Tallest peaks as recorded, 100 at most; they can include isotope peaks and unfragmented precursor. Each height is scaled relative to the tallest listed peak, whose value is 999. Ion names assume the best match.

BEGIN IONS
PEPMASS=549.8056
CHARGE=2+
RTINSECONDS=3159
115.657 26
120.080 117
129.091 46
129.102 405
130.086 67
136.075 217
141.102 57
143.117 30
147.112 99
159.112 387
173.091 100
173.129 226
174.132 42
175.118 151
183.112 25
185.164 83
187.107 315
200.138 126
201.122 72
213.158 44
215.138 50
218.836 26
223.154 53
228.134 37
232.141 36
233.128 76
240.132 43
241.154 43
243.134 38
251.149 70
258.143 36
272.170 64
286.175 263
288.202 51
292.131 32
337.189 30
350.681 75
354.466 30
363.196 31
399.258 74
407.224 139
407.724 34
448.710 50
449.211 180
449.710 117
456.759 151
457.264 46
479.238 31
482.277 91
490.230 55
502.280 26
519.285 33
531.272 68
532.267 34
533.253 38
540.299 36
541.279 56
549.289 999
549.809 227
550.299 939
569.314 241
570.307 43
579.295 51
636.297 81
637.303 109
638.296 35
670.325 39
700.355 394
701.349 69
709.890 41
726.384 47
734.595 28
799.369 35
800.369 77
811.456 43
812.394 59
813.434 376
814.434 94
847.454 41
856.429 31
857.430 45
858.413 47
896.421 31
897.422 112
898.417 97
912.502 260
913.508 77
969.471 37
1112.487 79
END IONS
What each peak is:
175.118  y1 +R
232.141  y2 +G
482.277  y4 +HL
569.314  y5 +S
700.355  y6 +M
350.681  y6++
813.434  y7 +L
407.224  y7++
912.502  y8 +V
456.759  y8++
187.107  b2 +SV
286.175  b3 +V
399.258  b4 +L
159.112  a2
549.809  precursor++
185.164  int(VL-CO)
213.158  int(VL)
223.154  int(HL-CO)
251.149  int(HL)
407.724  y7++ 13C
457.264  y8++ 13C
814.434  y7 13C
913.508  y8 13C
Candidates:
- SVVLMSHLGR (99%)
PTMs: none
Precursor mass error: -4.5 ppm
Explained intensity: 37%
Cleavages seen: 7 of 9
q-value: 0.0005
Residues the ladder does not order: S1-V2, H7-L8

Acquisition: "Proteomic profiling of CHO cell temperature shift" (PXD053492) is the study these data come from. Derived from Cricetulus griseus. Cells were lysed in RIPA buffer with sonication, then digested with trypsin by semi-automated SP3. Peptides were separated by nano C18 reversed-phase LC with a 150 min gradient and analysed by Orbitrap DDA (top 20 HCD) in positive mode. The sample: strain: CHO-K1 (monoclonal antibody producing); material: cells; medium: SFM-II; treatment: temperature shift to 31 °C. Enzymatic digestion was performed using trypsin. Note that the data were acquired on Orbitrap Eclipse with HCD fragmentation.